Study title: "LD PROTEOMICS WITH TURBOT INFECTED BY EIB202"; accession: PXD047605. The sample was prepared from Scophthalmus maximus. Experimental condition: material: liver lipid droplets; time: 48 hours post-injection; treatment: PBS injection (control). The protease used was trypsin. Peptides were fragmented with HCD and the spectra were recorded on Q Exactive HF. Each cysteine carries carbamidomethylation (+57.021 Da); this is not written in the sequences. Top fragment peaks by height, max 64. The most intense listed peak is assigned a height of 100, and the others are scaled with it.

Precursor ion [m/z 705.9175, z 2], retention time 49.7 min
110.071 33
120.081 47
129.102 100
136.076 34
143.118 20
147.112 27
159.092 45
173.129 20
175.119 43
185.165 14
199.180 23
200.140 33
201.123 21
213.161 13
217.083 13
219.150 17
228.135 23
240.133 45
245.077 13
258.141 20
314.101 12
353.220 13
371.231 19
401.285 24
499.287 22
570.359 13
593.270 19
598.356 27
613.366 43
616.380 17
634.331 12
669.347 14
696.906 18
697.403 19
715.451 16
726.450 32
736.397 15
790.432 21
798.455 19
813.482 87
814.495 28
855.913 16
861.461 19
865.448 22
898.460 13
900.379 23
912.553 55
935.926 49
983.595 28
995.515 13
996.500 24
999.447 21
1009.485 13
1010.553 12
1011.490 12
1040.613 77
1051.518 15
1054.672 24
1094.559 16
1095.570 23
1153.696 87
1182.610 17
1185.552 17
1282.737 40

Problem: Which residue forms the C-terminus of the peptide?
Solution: It is arginine (R).

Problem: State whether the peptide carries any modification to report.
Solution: None.

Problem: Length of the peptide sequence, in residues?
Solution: 13 residues long.

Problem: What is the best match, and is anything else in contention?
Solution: KELGAVSLPDIIR [99%]

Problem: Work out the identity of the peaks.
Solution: [(173.129, "internal-SL-CO"), (175.119, "y(1)"), (201.123, "internal-SL"), (228.135, "internal-GAV"), (240.133, "b(2)-H2O"), (258.141, "b(2)"), (353.220, "b(3)-H2O"), (371.231, "b(3)"), (401.285, "y(3)"), (499.287, "b(5)"), (570.359, "a(6)"), (598.356, "b(6)"), (613.366, "y(5)"), (697.403, "precursor-NH3 2+"), (726.450, "y(6)"), (813.482, "y(7)"), (912.553, "y(8)"), (983.595, "y(9)"), (1010.553, "b(10)"), (1040.613, "y(10)"), (1153.696, "y(11)"), (1282.737, "y(12)")]

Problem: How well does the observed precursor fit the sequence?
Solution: The error is -2.7 ppm, given a calculated m/z of 705.9194.

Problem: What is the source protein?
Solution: Signal transducer and activator of transcription (STAT1, A0A8D3AN01), residues 633 to 645; it is shared, with other genes numbering 2.

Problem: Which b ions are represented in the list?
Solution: b2, b3, b5, b6 and b10.

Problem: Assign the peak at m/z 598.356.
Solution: What appears at m/z 598.356 is b(6), namely the first 6 residues (KELGAV), charge 1+.